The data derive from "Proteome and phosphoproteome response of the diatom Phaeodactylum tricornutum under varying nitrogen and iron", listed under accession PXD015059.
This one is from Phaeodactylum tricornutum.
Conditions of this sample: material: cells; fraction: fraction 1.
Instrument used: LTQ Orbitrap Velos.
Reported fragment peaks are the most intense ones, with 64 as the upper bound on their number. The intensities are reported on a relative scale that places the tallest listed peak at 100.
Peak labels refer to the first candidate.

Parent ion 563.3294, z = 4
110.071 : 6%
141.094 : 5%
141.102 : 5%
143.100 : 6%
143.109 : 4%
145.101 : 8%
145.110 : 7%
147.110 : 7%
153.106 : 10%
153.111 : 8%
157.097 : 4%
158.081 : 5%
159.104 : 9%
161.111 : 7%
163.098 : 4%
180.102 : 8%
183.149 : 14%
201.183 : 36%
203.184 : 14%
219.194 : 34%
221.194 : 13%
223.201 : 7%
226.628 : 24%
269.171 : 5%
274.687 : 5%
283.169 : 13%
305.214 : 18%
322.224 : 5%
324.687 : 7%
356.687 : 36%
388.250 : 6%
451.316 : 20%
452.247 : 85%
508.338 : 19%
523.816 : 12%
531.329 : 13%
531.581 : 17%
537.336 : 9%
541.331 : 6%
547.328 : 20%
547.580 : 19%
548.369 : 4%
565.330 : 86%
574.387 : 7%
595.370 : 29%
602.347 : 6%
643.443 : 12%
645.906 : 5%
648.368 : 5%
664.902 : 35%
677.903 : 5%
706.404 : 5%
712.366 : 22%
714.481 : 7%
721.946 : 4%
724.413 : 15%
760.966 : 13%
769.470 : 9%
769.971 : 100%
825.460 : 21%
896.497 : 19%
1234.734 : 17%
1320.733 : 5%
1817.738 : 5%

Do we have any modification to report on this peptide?
Yes: an iTRAQ 8-plex tag on the N-terminus, oxidation on M1, oxidation on M3, an iTRAQ 8-plex tag on K6 and an iTRAQ 8-plex tag on K12.

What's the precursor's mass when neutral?
Evaluating 4 × (m/z − 1.00728) gives 2249.288 Da.

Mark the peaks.
451.32 is y1 +K[iTRAQ8plex], 508.34 is y2 +G, 595.37 is y3 +S, 724.41 is y4 +E, 825.46 is y5 +T, 896.50 is y6 +A, 664.90 is y7^2 +K[iTRAQ8plex], 769.97 is y9^2 +PL, 452.25 is b1 +[iTRAQ8plex]-M[Oxidation], 565.33 is b2 +I, 712.37 is b3 +M[Oxidation], 677.90 is b6^2 +PLK[iTRAQ8plex], 706.40 is y4-18, 760.97 is y9-18^2, 648.37 is b3-64, 537.34 is a2, 547.33 is parent-64^4, 643.44 is PLK[iTRAQ8plex] internal, 714.48 is PLK[iTRAQ8plex]A internal, 305.21 is whole tag, 547.58 is parent-64^4 13C

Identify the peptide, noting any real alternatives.
[iTRAQ8plex]-M[Oxidation]IM[Oxidation]PLK[iTRAQ8plex]ATESGK[iTRAQ8plex]
Confidence: near certain

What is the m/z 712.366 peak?
Identity of m/z 712.366: b3 - the first 3 residues (MIM), charge 1+.

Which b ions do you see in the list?
b1, b2, b3 and b6.

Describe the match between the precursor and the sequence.
The computed m/z is 563.3296; the error is therefore -0.3 ppm.

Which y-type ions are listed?
y1, y2, y3, y4, y5, y6, y7 and y9.